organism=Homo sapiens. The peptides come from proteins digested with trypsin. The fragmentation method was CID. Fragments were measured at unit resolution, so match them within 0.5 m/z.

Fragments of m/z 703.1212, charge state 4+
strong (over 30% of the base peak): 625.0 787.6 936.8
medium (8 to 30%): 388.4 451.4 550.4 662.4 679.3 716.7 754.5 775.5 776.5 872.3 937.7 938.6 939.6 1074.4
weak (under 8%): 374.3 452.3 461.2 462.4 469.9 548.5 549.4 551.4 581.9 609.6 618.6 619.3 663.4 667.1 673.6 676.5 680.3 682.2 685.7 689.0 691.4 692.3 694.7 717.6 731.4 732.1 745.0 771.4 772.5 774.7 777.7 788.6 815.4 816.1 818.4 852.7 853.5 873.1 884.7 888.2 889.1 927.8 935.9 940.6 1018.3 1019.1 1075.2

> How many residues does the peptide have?
Residue count: 19.

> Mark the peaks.
  936.8 y13^2
  625.0 y13^3
  775.5 b5
  679.3 y14^3
  662.4 b4
  451.4 y1
  776.5 b5 13C
  388.4 b5^2
  1018.3 y14^2
  852.7 y11^2
  663.4 b4 13C
  452.3 y1 13C
  888.2 y12^2

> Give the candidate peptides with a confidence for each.
(tmtpro)-GGENIYPAELEDFFHTHPK(tmtpro) - 99%